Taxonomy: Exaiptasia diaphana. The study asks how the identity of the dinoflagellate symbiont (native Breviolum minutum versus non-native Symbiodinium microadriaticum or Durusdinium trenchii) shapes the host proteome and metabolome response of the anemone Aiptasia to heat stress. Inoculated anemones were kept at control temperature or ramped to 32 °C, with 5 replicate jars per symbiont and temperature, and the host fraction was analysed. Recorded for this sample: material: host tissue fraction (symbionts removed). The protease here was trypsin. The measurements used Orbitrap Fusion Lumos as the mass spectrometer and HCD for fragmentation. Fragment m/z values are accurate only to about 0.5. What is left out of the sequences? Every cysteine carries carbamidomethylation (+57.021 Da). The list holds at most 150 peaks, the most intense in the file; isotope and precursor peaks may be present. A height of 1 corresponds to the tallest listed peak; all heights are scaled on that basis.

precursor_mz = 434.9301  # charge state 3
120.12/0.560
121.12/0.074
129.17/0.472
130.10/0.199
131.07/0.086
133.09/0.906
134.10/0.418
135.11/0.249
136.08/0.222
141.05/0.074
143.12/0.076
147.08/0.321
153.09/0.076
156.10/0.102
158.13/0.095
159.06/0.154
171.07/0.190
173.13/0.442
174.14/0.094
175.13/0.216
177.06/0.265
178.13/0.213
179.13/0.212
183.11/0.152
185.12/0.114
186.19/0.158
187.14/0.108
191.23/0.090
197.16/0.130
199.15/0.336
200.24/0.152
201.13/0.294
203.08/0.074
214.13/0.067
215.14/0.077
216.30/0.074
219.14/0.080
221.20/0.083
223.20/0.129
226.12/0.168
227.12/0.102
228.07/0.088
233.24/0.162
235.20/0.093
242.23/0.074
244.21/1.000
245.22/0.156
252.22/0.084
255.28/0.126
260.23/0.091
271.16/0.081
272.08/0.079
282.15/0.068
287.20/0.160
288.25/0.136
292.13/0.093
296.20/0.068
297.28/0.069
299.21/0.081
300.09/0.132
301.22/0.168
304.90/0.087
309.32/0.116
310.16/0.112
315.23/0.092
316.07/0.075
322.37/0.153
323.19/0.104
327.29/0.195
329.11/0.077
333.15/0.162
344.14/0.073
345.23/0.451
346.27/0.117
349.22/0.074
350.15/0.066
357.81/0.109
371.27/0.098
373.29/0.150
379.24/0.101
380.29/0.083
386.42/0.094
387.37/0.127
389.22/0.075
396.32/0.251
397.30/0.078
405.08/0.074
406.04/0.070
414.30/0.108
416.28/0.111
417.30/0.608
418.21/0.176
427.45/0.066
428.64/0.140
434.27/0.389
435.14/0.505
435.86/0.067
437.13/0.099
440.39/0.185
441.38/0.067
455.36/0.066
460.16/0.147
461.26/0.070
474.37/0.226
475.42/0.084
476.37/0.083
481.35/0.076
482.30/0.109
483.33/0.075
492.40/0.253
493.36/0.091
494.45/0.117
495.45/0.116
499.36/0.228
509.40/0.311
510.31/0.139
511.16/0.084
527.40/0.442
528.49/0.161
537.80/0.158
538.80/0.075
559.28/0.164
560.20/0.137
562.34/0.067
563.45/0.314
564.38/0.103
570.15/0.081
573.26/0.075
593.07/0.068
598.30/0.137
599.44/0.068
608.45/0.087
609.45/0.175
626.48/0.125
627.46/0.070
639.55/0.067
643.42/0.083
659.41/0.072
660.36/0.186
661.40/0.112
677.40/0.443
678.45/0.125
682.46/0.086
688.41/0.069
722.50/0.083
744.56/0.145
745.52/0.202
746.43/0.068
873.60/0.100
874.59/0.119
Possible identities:
#1 KVVLSVNAFTPK [99%]
Elemental formula: C61H103N15O16 | Calculated mass: 1301.7707 Da | Species: Exaiptasia diaphana | Precursor neutral mass: 1301.768 Da | Order taken from the database: K1-V3
Assignments: F immonium = 120.12; y(1)-H2O = 129.17; y(1) = 147.08; y(3)^2 = 173.13; y(2) = 244.21; y(5)^2 = 282.15; b(3) = 327.29; y(3) = 345.23; b(4) = 440.39; b(4) M+1 = 441.38; y(4) = 492.40; y(4) M+1 = 493.36; b(5)-H2O = 509.40; b(5)-H2O M+1 = 510.31; b(5) = 527.40; b(5) M+1 = 528.49; y(5) = 563.45; y(5) M+1 = 564.38; b(6) = 626.48; y(6)-H2O = 659.41; y(6) = 677.40; y(6) M+1 = 678.45